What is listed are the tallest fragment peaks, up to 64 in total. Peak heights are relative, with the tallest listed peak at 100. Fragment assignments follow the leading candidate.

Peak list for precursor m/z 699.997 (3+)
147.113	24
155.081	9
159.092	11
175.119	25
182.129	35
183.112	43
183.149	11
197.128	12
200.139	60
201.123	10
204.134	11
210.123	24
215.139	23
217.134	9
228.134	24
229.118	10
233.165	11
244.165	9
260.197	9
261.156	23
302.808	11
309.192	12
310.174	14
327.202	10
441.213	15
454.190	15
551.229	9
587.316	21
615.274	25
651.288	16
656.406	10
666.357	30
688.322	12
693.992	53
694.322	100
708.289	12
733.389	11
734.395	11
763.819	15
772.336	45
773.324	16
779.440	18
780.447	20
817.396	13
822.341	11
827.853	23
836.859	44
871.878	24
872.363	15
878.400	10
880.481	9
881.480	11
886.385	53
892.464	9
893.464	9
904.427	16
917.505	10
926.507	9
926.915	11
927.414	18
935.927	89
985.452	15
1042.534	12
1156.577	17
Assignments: y1 +K at 147.113, y2 +G at 204.134, y3 +G at 261.156, y14^2+ at 772.336, y15^2+ +E at 836.859, y16^2+ +V at 886.385, y17^2+ +V at 935.927, y18^2+ +V at 985.452, b2 +QV at 228.134, b3 +V at 327.202, y14-17^2+ at 763.819, y15-18^2+ at 827.853, y17-18^2+ at 926.915, y17-17^2+ at 927.414, b2-18 at 210.123, b3-18 at 309.192, b3-17 at 310.174, a2 at 200.139, prec-18^3+ at 693.992, prec-17^3+ at 694.322, int VE-28 at 201.123, int VE at 229.118, Imm-W at 159.092
Candidate sequences:
1. QVVVEGQEPANFWMALGGK with a calcium ion in place of two protons (+37.947 Da) (unlocalised) 0.40

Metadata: The sample under study is from Mus musculus. Recorded for this sample: strain: C57BL/6; material: jejunum enterocytes. Protease: trypsin. The method of fragmentation was HCD.